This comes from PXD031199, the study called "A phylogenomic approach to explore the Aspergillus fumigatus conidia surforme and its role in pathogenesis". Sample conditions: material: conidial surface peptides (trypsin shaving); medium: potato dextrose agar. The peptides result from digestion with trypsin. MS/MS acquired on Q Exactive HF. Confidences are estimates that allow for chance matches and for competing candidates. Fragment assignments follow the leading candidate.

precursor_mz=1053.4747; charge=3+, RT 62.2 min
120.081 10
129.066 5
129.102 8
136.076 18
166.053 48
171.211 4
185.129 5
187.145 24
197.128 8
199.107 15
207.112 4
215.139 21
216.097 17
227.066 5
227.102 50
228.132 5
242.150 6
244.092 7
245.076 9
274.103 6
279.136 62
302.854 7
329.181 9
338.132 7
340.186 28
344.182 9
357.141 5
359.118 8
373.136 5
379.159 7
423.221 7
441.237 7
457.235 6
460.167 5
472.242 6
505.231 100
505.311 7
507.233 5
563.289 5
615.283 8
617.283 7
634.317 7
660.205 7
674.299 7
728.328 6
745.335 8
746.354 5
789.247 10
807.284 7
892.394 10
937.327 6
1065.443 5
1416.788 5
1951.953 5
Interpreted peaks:
mz,ion
120.081,Imm-F
136.076,Imm-Y
166.053,y1
185.129,int LA
187.145,a2
197.128,b2-H2O
199.107,int PE-CO
215.139,b2
216.097,int QS
227.066,int DE-H2O
227.102,int PE
242.150,int QL
244.092,int DQ
245.076,int DE
274.103,int SDA
279.136,y2
329.181,int SQL
340.186,int PEI
344.182,b3
359.118,int DQD
373.136,int EDQ
379.159,int YSQ
441.237,y4-CH4SO
460.167,int EQSD
472.242,b4
505.231,y4
615.283,y5-H2O
674.299,b6
745.335,b7
ID: TIEQSDAFGDEDQDEVLAAYSQLQPEIM[Oxidation]
Confidence: good, 90%
Monoisotopic mass: 3157.3921 Da; Error: +3.2 ppm; Matched intensity: 77%; Backbone bonds with an ion: 8 of 27; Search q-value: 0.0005; Protein: Hydrophobic surface binding protein A-domain-containing protein (ALT_0314, A0AAN6BRX2); Neutral mass: 3157.402 Da; Specificity: one end was not made by the enzyme